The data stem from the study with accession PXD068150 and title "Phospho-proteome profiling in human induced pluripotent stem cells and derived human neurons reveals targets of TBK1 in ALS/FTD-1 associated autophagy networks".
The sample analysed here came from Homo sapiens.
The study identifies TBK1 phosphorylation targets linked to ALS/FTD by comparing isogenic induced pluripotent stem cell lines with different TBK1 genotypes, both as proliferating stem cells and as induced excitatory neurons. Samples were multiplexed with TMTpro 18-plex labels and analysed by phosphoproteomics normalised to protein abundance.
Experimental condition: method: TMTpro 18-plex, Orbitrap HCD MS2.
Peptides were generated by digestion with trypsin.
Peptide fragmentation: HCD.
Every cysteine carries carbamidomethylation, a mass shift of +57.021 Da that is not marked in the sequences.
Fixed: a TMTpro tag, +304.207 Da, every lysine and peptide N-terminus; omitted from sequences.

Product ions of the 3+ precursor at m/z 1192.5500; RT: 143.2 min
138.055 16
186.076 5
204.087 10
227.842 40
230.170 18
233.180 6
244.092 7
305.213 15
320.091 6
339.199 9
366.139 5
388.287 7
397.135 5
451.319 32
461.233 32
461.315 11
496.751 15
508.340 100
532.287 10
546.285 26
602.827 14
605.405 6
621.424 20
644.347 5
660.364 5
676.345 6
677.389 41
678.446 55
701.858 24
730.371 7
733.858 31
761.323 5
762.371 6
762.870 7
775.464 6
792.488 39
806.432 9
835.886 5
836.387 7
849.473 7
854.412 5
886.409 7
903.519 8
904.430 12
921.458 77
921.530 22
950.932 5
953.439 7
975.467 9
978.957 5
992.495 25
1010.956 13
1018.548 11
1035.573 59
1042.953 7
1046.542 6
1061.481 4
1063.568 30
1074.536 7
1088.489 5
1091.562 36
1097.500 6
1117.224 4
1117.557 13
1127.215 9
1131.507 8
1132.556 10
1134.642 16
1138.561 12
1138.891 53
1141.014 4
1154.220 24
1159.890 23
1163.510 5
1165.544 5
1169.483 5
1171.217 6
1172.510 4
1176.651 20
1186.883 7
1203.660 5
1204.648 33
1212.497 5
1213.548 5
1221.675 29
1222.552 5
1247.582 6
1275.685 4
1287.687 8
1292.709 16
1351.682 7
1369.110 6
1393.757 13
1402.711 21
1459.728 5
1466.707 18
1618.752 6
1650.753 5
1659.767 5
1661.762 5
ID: RTDEDAVLM[Oxidation]DGM[Oxidation]TES[Phospho]DTASVNENGLGK 98%
Modified residues: oxidation on M9, oxidation on M12 and phosphorylation on S15 | Monoisotopic mass: 3574.6301 Da | Error: -0.5 ppm | Share of listed intensity explained: 72% | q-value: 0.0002 | Source protein: Isoform 2 of RNA-binding protein FXR1 (FXR1, P51114-2) | Observed mass: 3574.628 Da
Peak identities: int(NE) at 244.092, cleaved tag at 305.213, int(M[Oxidation]DG) at 320.091, b3^2 at 339.199, y1 at 451.319, b5^2 at 461.233, b1 at 461.315, b6^2 at 496.751, y2 at 508.340, b7^2 at 546.285, b8^2 at 602.827, y3 at 621.424, b3-NH3 at 660.364, b9^2 at 676.345, b3 at 677.389, y4 at 678.446, b10^2 at 733.858, b11^2 at 762.371, b11^2 M+1 at 762.870, y5-NH3 at 775.464, y5 at 792.488, b4 at 806.432, b12^2 at 835.886, b12^2 M+1 at 836.387, b13^2 at 886.409, y6-H2O at 903.519, b5-NH3 at 904.430, b5 at 921.458, y6 at 921.530, b14^2 at 950.932, y15^2 at 953.439, b6-NH3 at 975.467, b6 at 992.495, y7-NH3 at 1018.548, y7 at 1035.573, b16-H3PO4^2 at 1042.953, a7 at 1063.568, b7-NH3 at 1074.536, b7 at 1091.562, y8 at 1134.642, precursor-H3PO4^3 at 1159.890, precursor-CH4SO^3 at 1171.217, b19-H3PO4^2 at 1172.510, a8 at 1176.651, precursor-NH3^3 at 1186.883, y9-H2O at 1203.660, b8 at 1204.648, b19-H2O^2 at 1212.497, y9 at 1221.675, y10-NH3 at 1275.685, b9-CH4SO at 1287.687, y10 at 1292.709, b9 at 1351.682, y11 at 1393.757, b10-CH4SO at 1402.711, b11-CH4SO at 1459.728, b10 at 1466.707